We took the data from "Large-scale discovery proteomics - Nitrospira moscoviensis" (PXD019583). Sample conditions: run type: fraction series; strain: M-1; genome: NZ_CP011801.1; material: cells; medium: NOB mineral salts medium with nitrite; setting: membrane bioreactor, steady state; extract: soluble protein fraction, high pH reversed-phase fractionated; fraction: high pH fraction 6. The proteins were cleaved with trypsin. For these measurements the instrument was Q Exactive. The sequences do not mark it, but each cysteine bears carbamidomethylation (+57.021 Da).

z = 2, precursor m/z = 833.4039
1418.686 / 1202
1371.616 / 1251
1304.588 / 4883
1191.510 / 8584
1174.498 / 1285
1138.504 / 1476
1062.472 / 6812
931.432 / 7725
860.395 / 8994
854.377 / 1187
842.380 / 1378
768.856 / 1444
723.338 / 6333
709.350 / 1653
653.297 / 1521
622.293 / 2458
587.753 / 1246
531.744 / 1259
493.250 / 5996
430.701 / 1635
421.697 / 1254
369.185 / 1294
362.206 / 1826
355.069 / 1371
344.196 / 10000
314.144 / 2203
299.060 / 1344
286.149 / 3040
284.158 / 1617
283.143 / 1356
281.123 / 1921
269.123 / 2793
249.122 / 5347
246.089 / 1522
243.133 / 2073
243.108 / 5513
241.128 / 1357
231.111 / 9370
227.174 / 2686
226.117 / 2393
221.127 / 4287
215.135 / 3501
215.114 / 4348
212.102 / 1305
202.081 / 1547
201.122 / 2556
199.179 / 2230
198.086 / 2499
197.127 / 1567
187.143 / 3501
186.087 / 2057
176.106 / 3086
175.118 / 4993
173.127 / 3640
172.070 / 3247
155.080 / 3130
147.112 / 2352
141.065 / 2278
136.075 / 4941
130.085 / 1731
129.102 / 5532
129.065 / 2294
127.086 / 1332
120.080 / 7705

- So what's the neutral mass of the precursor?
  Computed: 1664.793 Da. Method: (m/z − 1.00728) × 2.

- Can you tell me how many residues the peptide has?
  Length: 14 residues.

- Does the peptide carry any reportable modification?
  Nope.

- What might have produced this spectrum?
  - FTLLEMAHTEGFNR: confident, 99%

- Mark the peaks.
  imm F	120.080
y1	175.118
int LL-CO	199.179
a2	221.127
int LL	227.174
b2-H2O	231.111
int LE	243.133
b2	249.122
b3-H2O	344.196
b3	362.206
y7-H2O++	421.697
y7++	430.701
y4	493.250
y9++	531.744
y10-NH3++	587.753
y5	622.293
y12++	709.350
y6	723.338
y7-H2O	842.380
y7	860.395
y8	931.432
y9	1062.472
y10-NH3	1174.498
y10	1191.510
y11	1304.588

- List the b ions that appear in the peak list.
  b2 and b3.